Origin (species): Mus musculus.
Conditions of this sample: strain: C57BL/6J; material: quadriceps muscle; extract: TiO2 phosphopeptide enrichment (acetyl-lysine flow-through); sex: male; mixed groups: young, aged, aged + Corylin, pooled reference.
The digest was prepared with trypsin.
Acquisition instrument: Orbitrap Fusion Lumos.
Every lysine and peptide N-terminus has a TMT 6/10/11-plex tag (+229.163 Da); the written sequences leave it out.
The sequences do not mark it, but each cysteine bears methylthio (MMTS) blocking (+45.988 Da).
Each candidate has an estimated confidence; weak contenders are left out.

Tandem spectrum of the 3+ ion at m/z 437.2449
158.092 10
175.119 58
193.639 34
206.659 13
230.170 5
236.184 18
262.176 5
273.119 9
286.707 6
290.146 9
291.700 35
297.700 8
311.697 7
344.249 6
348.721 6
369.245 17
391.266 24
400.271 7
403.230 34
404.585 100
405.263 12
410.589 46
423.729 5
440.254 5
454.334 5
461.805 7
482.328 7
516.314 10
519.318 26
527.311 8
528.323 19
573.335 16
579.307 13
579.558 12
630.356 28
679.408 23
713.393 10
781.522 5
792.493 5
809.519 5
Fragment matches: 175.12: y1 +R | 290.15: y2 +D | 403.23: y3 +L | 516.31: y4 +L | 573.34: y5 +G | 630.36: y6 +G | 193.64: b1++ +R | 158.09: y1-NH3 | 273.12: y2-NH3 | 713.39: y7-H3PO4 | 482.33: b2-NH3 | 291.70: b3-H3PO4++ | 348.72: b5-H3PO4++ | 809.52: b6-H3PO4 | 405.26: b6-H3PO4++ | 461.81: b7-H3PO4++ | 519.32: b8-H3PO4++ | 404.59: prec-H3PO4+++ | 230.17: intact tag
ID: RLT(ph)GGLLDR (0.99)
PTMs: phosphorylation on T3
Chemical formula: C50[13C]4H98N16[15N]O18P
Precursor mass error: +0.8 ppm
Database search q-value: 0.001
Protein: Ankyrin-3 (Ank3, G5E8K5)
Residues: 1801-1809
Organism: Mus musculus